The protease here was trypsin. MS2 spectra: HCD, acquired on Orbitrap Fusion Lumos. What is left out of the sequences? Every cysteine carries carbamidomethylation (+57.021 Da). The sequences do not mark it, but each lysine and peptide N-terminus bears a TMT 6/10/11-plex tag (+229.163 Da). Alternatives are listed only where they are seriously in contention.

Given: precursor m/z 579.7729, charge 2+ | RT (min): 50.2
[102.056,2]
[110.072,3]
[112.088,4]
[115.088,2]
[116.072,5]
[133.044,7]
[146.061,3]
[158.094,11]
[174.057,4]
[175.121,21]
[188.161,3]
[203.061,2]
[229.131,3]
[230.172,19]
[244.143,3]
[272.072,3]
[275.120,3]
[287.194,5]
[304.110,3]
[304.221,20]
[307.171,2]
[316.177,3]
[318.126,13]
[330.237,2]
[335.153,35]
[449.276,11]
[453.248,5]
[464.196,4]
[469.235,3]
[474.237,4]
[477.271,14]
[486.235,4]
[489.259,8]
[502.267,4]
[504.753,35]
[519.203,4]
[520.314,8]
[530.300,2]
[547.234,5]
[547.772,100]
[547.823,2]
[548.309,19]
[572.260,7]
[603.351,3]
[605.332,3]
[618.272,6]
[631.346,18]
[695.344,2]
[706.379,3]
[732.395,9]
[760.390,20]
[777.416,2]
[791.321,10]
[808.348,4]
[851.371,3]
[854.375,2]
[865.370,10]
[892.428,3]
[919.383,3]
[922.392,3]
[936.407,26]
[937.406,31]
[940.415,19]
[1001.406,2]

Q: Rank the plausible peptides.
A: GW[Trp->Kynurenin]AM[Oxidation]ECR (prob. 90%)

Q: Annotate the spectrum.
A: 175.121 is y(1), 335.153 is y(2), 464.196 is y(3), 287.194 is b(1), 477.271 is b(2), 548.309 is b(3), 695.344 is b(4), 158.094 is y(1)-17, 318.126 is y(2)-17, 547.234 is y(4)-64, 618.272 is y(5)-64, 808.348 is y(6)-64, 530.300 is b(3)-18, 631.346 is b(4)-64, 760.390 is b(5)-64, 449.276 is a(2), 520.314 is a(3), 547.772 is prec-64(2+), 102.056 is immonium E, 112.088 is immonium R-17, 133.044 is immonium C(cam), 230.172 is whole tag